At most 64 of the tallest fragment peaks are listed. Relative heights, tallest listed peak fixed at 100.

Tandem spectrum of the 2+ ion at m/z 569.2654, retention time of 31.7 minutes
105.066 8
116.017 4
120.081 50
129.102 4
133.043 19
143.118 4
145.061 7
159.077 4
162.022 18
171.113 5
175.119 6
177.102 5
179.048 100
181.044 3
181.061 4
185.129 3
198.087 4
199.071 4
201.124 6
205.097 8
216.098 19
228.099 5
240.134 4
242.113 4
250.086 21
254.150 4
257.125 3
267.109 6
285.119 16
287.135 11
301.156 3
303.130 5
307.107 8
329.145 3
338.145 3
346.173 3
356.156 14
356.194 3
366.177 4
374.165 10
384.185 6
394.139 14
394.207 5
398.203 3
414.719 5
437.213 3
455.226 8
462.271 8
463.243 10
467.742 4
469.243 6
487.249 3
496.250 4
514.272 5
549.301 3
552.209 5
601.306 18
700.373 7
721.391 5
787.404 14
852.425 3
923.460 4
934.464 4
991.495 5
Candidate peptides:
1. GSGTVALSASGAC[+57.0215] (0.98)
Modified residues: carbamidomethylation on C13 | Share of listed intensity explained: 43% | Cleavages seen: 7 of 12 | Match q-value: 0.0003 | Specificity: one end was not made by the enzyme | Order not fixed by the main ion series: G1-S2, G3-T4, V5-L7, S8-A9
Peak labels:
105.066 8 unknown
116.017 4 unknown
120.081 50 unknown
129.102 4 unknown
133.043 19 imm C(cam)
143.118 4 unknown
145.061 7 b2
159.077 4 unknown
162.022 18 unknown
171.113 5 unknown
175.119 6 unknown
177.102 5 unknown
179.048 100 y1
181.044 3 unknown
181.061 4 unknown
185.129 3 unknown
198.087 4 int(ASG-H2O)
199.071 4 unknown
201.124 6 unknown
205.097 8 unknown
216.098 19 int(ASG)
228.099 5 unknown
240.134 4 unknown
242.113 4 unknown
250.086 21 y2
254.150 4 unknown
257.125 3 unknown
267.109 6 unknown
285.119 16 b4-H2O
287.135 11 int(ASGA)
301.156 3 unknown
303.130 5 b4
307.107 8 y3
329.145 3 unknown
338.145 3 unknown
346.173 3 unknown
356.156 14 unknown
356.194 3 unknown
366.177 4 unknown
374.165 10 unknown
384.185 6 b5-H2O
394.139 14 y4
394.207 5 unknown
398.203 3 unknown
414.719 5 unknown
437.213 3 unknown
455.226 8 b6-H2O
462.271 8 unknown
463.243 10 unknown
467.742 4 unknown
469.243 6 unknown
487.249 3 unknown
496.250 4 unknown
514.272 5 unknown
549.301 3 unknown
552.209 5 y6
601.306 18 unknown
700.373 7 unknown
721.391 5 unknown
787.404 14 unknown
852.425 3 unknown
923.460 4 unknown
934.464 4 unknown
991.495 5 unknown

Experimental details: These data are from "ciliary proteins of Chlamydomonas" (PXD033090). Sample from Chlamydomonas reinhardtii. The study asks how different transition zone proteins control the protein composition of cilia in Chlamydomonas reinhardtii. Cilia were isolated from wild type and three transition zone mutants (tctn1, cep290, nphp4) and profiled by label-free proteomics. Digestion protease: trypsin. Tandem mass spectra were obtained on Q Exactive HF by means of HCD fragmentation.